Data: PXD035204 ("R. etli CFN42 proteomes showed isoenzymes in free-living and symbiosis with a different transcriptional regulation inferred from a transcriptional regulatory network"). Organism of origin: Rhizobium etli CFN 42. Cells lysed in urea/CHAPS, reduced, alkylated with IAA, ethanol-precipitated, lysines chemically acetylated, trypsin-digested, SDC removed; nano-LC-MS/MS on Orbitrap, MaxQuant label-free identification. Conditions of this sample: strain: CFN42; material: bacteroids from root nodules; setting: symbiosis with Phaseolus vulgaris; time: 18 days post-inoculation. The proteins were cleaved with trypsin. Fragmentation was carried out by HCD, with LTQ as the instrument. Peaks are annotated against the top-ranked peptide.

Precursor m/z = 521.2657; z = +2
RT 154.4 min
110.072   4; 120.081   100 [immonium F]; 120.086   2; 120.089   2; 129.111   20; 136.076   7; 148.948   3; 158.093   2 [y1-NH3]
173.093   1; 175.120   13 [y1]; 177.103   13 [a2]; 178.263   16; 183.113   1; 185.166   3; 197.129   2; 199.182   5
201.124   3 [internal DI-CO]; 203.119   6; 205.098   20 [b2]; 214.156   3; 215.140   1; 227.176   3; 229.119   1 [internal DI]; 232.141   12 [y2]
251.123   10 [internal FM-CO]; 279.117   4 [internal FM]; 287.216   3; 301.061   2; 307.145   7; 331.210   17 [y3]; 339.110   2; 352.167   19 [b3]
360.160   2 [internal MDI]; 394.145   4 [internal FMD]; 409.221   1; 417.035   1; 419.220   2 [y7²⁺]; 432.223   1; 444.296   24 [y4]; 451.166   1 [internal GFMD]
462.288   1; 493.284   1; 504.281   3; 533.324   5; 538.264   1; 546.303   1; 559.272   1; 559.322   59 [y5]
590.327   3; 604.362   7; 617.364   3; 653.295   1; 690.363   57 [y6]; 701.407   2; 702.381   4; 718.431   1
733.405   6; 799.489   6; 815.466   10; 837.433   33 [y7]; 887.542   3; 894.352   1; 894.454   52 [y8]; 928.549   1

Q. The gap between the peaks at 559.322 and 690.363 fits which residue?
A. The spacing comes out at 131.041. That corresponds to methionine (M), residue mass 131.040.

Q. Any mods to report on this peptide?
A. No, nothing to report.

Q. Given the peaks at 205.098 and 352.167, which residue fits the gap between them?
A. The spacing comes out at 147.069. That corresponds to phenylalanine (F), residue mass 147.068.

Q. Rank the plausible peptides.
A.
- FGFMDIVGR [confident]

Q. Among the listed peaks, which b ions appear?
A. b2 and b3.

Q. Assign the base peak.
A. The m/z 120.081 peak is immonium F, meaning the immonium ion of phenylalanine.